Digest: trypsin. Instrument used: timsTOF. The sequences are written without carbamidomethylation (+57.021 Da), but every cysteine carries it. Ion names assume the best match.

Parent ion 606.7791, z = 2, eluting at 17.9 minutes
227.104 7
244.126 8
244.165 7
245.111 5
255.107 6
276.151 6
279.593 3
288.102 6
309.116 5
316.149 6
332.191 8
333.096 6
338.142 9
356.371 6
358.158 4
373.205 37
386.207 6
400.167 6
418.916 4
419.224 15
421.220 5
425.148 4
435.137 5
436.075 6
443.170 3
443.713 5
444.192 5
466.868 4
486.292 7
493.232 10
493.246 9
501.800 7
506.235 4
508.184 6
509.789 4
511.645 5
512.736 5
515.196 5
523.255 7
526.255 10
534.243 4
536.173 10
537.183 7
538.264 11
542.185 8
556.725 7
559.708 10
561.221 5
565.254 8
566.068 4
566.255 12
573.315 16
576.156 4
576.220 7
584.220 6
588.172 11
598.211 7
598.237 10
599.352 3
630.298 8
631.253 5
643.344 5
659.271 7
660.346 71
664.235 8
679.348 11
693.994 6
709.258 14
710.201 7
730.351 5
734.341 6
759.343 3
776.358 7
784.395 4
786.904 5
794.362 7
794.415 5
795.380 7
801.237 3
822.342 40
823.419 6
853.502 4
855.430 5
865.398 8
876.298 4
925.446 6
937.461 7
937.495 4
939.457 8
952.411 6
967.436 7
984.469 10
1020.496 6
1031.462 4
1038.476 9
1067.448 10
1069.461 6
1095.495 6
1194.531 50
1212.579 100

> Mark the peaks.
  276.151 y2
  373.205 y3
  486.292 y4
  573.315 y5
  660.346 y6
  823.419 y7
  937.461 y8
  1020.496 y9-CH4SO
  1067.448 y9-NH3
  534.243 y9-NH3++
  536.173 b4-NH3
  709.258 b6-H2O
  822.342 b7-H2O
  425.148 int(M[Oxidation]NY)

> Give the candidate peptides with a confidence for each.
QM[Oxidation]NYSSLPEK, very strong, 99%

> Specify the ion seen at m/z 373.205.
The peak at m/z 373.205 is assigned to y3, which represents the last 3 residues (PEK), charge 1+.

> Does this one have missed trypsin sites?
No missed cleavages.